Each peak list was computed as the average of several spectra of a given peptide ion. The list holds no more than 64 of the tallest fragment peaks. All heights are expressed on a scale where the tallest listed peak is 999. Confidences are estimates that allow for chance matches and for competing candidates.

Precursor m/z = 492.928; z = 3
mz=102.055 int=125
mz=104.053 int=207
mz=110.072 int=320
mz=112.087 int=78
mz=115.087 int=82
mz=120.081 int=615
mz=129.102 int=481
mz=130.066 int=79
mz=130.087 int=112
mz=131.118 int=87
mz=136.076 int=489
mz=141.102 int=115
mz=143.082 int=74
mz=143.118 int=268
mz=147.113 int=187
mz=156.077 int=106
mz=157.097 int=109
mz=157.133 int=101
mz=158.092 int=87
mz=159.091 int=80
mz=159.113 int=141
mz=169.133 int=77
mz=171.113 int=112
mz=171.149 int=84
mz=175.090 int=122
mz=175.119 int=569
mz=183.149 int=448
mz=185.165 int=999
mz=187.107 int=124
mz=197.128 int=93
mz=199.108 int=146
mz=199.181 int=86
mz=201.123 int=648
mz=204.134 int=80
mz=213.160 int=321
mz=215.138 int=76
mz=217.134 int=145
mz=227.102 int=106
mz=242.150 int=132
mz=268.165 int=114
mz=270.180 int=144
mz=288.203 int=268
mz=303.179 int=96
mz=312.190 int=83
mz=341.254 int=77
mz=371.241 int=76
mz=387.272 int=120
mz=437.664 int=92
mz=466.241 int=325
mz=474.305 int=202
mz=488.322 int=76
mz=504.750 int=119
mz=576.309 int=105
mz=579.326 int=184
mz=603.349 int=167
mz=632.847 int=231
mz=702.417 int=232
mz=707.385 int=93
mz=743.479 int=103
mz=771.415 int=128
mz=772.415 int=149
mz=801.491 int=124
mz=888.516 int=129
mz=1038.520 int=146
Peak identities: y1 at 175.119, y2 at 303.179, y3 at 466.241, y4 at 579.326, y5 at 707.385, y8 at 1038.520, y9++ at 576.309, y1-NH3 at 158.092, a2 at 201.123, internal-PIT at 312.190, immonium E at 102.055, immonium R-NH3 at 112.087, immonium Y at 136.076
Peptide: DLPITTEQLYQR (99%)
Mods: none | Monoisotopic mass: 1475.7620 Da | Residues the ladder does not order: D1-P3, T5-E7

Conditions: In terms of species, the sample is from Escherichia coli. Fragmentation mode: HCD.